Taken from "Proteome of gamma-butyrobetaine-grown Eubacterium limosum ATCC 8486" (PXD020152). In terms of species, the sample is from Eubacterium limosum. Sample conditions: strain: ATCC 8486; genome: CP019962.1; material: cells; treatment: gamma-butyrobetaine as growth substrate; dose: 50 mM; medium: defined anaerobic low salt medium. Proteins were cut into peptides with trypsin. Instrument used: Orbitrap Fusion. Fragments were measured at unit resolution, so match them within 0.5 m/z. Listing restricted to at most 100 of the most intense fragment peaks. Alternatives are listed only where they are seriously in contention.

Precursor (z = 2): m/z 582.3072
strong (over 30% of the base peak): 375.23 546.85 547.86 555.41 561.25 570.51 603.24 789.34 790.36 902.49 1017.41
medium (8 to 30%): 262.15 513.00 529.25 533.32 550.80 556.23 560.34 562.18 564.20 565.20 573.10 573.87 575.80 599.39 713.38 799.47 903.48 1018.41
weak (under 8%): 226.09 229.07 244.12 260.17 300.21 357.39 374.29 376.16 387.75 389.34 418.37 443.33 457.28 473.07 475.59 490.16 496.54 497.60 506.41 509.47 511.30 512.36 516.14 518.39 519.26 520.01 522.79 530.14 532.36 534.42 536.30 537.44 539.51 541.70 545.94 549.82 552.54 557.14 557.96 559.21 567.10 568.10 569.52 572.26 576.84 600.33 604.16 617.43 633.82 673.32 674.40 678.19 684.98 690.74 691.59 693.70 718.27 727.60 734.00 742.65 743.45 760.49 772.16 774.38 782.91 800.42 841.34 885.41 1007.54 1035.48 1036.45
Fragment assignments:
262.15: y2
490.16: y4
603.24: y5
718.27: y6
789.34: y7
1007.54: y9
561.25: b5
674.40: b6
902.49: b8
1017.41: b9
244.12: y2-H2O
885.41: b8-NH3
375.23: y3 or b3
573.10: precursor-H2O++
562.18: b5 isotope
604.16: y5 isotope
790.36: y7 isotope
903.48: b8 isotope
1018.41: b9 isotope
Call: RFAADLDIDK (confidence 99%)
Chemical formula: C51H82N14O17
Theoretical neutral mass: 1162.5982 Da
Precursor error: +1.4 ppm
Cleavages seen: 7 of 9
Order taken from the database: F2-A3, D7-I8